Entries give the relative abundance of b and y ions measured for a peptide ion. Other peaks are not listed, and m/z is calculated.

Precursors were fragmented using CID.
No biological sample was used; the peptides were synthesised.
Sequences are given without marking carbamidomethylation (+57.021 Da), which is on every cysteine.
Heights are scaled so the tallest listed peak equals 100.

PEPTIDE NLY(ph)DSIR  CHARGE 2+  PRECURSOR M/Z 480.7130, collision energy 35
[471.164]=100 (b3+)
[733.292]=86 (y5+)
[228.134]=28 (b2+)
[423.691]=15 (y6++)
[490.262]=11 (y4+)
[375.235]=5 (y3+)
[175.119]=3 (y1+)
[288.203]=2 (y2+)
[586.191]=2 (b4+)
[846.376]=2 (y6+)
[367.149]=1 (y5++)

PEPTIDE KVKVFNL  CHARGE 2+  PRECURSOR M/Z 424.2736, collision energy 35
[719.445]=100 (y6+)
[358.726]=95 (b6++)
[393.213]=71 (y3+)
[620.377]=61 (y5+)
[716.445]=41 (b6+)
[602.402]=36 (b5+)
[228.171]=23 (b2+)
[246.145]=23 (y2+)
[132.102]=17 (y1+)
[455.334]=15 (b4+)
[356.266]=12 (b3+)
[492.282]=9 (y4+)
[301.705]=4 (b5++)
[310.692]=4 (y5++)
[360.226]=1 (y6++)

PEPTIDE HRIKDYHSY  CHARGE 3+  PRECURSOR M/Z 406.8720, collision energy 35
[475.751]=100 (b7++)
[519.267]=57 (b8++)
[269.113]=26 (y2+)
[325.690]=23 (b5++)
[182.081]=14 (y1+)
[268.177]=12 (b4++)
[650.373]=6 (b5+)
[294.167]=5 (b2+)
[535.346]=4 (b4+)
[569.235]=4 (y4+)
[541.275]=3 (y8++)
[147.587]=2 (b2++)
[684.262]=2 (y5+)
[813.437]=1 (b6+)

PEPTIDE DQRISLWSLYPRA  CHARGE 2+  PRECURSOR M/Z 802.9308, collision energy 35
[745.417]=100 (y12++)
[713.394]=3 (b6+)
[758.407]=3 (b12++)
[1092.584]=2 (y9+)
[1205.668]=2 (y10+)
[706.388]=1 (y6+)
[892.468]=1 (y7+)
[1262.653]=1 (b10+)

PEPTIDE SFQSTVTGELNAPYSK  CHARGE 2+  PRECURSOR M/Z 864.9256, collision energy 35
[1079.537]=100 (y10+)
[494.261]=86 (y4+)
[1235.590]=76 (b12+)
[978.489]=57 (y9+)
[565.298]=30 (y5+)
[679.341]=29 (y6+)
[792.425]=29 (y7+)
[1178.605]=29 (y11+)
[751.362]=18 (b7+)
[1164.553]=18 (b11+)
[921.468]=14 (y8+)
[1366.685]=14 (y13+)
[1050.510]=13 (b10+)
[937.426]=12 (b9+)
[650.314]=11 (b6+)
[1279.653]=9 (y12+)
[1495.706]=6 (b14+)
[808.384]=5 (b8+)
[1582.738]=5 (b15+)
[551.246]=4 (b5+)
[363.166]=3 (b3+)
[397.208]=3 (y3+)
[450.198]=2 (b4+)
[1332.643]=2 (b13+)